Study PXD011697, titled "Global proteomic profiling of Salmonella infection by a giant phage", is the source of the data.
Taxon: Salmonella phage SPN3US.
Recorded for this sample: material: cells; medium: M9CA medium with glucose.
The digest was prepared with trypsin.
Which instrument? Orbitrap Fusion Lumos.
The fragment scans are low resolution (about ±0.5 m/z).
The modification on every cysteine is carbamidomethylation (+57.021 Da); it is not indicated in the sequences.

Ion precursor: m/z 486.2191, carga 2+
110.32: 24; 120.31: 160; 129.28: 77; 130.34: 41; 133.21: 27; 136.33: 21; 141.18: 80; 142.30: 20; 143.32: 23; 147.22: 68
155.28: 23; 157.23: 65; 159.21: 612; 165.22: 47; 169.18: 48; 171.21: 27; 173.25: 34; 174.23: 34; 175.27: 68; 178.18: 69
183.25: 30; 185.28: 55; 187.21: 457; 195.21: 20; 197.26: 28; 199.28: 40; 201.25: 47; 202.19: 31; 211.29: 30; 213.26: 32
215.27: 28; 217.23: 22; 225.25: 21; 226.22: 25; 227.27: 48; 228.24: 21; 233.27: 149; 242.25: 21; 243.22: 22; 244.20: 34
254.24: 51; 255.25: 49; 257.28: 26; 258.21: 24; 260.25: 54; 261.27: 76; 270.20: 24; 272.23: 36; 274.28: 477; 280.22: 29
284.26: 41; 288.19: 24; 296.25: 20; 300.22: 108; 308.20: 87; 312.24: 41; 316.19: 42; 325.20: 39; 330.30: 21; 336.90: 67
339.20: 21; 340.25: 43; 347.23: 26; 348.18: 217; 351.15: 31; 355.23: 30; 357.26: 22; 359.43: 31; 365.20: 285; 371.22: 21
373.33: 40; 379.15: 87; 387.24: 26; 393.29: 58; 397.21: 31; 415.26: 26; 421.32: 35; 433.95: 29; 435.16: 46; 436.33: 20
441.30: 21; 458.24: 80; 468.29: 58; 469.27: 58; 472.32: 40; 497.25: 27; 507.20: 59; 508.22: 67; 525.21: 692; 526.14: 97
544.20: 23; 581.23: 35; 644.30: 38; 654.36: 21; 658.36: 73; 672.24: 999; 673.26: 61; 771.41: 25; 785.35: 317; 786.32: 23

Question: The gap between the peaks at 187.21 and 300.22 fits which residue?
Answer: The gap comes to 113.01. The residue that fits is leucine or isoleucine (L/I), residue mass 113.08.

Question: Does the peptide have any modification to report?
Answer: Yes, it is modified: dioxidation on W6.

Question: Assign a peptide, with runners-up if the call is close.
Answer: DALFCW[+31.9898]K (prob. 90%)

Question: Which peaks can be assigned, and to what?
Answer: 147.22 is y1; 159.21 is a2; 169.18 is b2-H2O; 187.21 is b2; 272.23 is a3; 300.22 is b3; 347.23 is y2-H2O; 348.18 is y2-NH3; 365.20 is y2; 507.20 is y3-H2O; 508.22 is y3-NH3; 525.21 is y3; 526.14 is y3 iso1; 672.24 is y4; 673.26 is y4 iso1; 785.35 is y5; 786.32 is y5 iso1

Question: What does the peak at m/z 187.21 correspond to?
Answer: That's b2 at m/z 187.21, in other words the first 2 residues (DA), charge 1+.